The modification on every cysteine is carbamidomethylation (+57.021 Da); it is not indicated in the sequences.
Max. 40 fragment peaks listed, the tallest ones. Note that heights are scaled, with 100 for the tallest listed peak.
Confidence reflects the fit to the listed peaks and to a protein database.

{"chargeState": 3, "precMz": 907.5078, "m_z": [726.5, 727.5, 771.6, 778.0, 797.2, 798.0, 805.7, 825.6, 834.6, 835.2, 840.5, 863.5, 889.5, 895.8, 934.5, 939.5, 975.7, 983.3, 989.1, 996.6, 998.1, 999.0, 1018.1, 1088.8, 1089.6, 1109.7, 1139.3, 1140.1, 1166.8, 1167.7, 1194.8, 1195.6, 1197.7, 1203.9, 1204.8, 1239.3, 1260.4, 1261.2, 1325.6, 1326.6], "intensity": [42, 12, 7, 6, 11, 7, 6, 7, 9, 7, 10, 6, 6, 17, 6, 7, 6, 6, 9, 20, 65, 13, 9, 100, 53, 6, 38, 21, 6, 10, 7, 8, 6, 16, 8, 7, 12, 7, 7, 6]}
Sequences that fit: {"LIADNLVEDGATIQTGIGNVPAAVLQK": "probable, 90%"}
Elemental formula: C119H202N32O40 | Calculated mass: 2719.4756 Da | Residues whose order the peaks leave open: L1-I13, Q14-T15, P21-K27
Annotated peaks: 726.5 [y7], 778.0 [b15^2], 825.6 [y8], 840.5 [a8], 939.5 [y9], 989.1 [b20-H2O^2], 996.6 [y10], 998.1 [b20^2], 1088.8 [y22-H2O^2], 1109.7 [y11], 1166.8 [y12], 1195.6 [b12-NH3], 1325.6 [b13], 1326.6 [b13 M+1]

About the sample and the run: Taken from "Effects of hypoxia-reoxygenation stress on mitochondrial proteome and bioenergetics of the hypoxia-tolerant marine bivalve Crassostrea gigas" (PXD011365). The specimen is from Magallana gigas. The sample: material: gill mitochondria; extract: phosphoprotein-enriched mitochondrial proteins. Cleaved with trypsin. The fragment scans are low resolution (about ±0.5 m/z).